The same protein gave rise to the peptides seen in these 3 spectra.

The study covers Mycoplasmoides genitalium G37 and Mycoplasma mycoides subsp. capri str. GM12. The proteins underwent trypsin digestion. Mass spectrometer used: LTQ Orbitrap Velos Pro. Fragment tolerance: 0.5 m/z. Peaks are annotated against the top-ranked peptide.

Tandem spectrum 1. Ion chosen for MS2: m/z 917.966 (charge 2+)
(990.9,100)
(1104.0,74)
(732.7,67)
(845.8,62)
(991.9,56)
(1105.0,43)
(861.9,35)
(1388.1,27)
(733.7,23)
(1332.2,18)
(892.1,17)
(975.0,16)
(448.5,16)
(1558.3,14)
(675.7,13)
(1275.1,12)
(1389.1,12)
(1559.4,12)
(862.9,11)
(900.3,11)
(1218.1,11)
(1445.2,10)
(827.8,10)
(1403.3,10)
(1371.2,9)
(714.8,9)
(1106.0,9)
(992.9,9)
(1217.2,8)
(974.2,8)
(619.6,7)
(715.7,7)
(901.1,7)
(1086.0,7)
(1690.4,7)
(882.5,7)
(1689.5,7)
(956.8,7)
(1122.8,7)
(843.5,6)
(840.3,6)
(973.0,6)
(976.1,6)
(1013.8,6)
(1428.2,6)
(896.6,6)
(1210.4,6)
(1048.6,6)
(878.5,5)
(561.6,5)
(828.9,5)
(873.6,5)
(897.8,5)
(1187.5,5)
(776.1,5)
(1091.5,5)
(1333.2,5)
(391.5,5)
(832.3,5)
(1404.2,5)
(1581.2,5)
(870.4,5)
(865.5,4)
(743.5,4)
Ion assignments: 990.9 [y9]; 1104.0 [y10]; 732.7 [y7 or b7]; 845.8 [b8]; 991.9 [y9 iso1]; 1105.0 [y10 iso1]; 861.9 [y8]; 1388.1 [b13]; 975.0 [b9]; 448.5 [y4]; 675.7 [y6]; 1389.1 [b13 iso1]; 862.9 [y8 iso1]; 827.8 [b8-H2O]; 714.8 [y7-H2O or b7-H2O]; 619.6 [b6]; 956.8 [b9-H2O]; 976.1 [b9 iso1]; 561.6 [y5]; 828.9 [b8-H2O iso1]
ID: GLDFADLIEEGNIGLMK [99%]

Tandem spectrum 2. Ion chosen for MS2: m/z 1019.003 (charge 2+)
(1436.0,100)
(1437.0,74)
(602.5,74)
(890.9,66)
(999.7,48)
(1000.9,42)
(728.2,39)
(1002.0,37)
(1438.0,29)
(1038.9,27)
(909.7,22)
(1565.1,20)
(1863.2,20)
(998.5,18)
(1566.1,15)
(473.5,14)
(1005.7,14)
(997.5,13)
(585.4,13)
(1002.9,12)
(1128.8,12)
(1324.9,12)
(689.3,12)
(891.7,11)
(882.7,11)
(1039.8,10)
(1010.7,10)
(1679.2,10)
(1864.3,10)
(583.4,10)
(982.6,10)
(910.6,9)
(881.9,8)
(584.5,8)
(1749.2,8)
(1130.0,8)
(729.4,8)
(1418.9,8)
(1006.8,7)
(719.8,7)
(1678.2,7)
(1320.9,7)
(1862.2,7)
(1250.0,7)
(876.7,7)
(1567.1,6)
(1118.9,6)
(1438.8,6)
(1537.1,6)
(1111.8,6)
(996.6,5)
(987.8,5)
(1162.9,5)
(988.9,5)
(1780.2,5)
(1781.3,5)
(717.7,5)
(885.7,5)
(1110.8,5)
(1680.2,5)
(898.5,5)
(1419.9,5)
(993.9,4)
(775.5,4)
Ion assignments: 1436.0 [b13]; 1437.0 [b13 iso1]; 602.5 [y5]; 999.7 [y9]; 728.2 [y13^2]; 1038.9 [b9]; 909.7 [b8]; 1565.1 [b14]; 1863.2 [b17]; 1566.1 [b14 iso1]; 473.5 [y4]; 585.4 [y5-NH3]; 1128.8 [y10]; 1324.9 [y12-NH3]; 1039.8 [b9 iso1]; 1864.3 [b17 iso1]; 583.4 [b5]; 982.6 [y9-NH3]; 910.6 [b8 iso1]; 881.9 [a8]; 1749.2 [b16]; 1130.0 [y10 iso1]; 1418.9 [b13-NH3]; 1678.2 [b15]; 1320.9 [b12]; 1250.0 [b11]; 1118.9 [b10-NH3]; 1537.1 [a14]; 1111.8 [y10-NH3]; 717.7 [y6]; 885.7 [y8-NH3]; 1110.8 [y10-H2O]; 1419.9 [b13-NH3 iso1]
ID: [-17.0265]-QLTQELGREPNADEIANR [99%]

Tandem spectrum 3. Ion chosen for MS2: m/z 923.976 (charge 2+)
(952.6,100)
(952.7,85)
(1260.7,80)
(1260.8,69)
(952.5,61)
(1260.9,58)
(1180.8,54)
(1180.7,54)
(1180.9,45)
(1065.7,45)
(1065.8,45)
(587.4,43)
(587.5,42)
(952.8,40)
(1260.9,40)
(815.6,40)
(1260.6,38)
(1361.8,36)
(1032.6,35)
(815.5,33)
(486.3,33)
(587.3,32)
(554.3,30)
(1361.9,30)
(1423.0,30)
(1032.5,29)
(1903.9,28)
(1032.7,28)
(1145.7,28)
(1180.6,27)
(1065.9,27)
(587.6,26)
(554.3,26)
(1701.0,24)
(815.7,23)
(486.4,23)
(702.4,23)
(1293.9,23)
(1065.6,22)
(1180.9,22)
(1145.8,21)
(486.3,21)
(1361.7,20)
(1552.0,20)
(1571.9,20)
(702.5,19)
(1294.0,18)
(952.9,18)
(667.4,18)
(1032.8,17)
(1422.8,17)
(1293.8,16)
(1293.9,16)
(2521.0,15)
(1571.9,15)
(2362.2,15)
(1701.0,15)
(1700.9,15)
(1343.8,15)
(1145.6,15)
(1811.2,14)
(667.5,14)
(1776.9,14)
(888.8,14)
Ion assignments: 952.6 [y8]; 1260.7 [b11]; 1180.8 [y10]; 1065.7 [y9]; 587.4 [y5]; 815.6 [y7]; 1361.8 [b12]; 1032.6 [b9]; 486.3 [y4]; 554.3 [b5]; 1423.0 [y12]; 1145.7 [b10]; 1701.0 [b15]; 702.4 [y6]; 1293.9 [y11]; 1552.0 [y13]; 1571.9 [b14]; 667.4 [b6]; 1343.8 [b12-H2O]
ID: [-17.0265]-QAIEELDIHLDTPIEK [99%]

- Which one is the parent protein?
  RNA polymerase sigma factor (TS59_0515, A0AAE2EHJ8, Mycoplasma mycoides).

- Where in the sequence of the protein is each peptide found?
  GLDFADLIEEGNIGLMK (230-246), QLTQELGREPNADEIANR (301-318), QAIEELDIHLDTPIEK (424-439).

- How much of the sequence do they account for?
  51 of 506 amino acid residues (10%).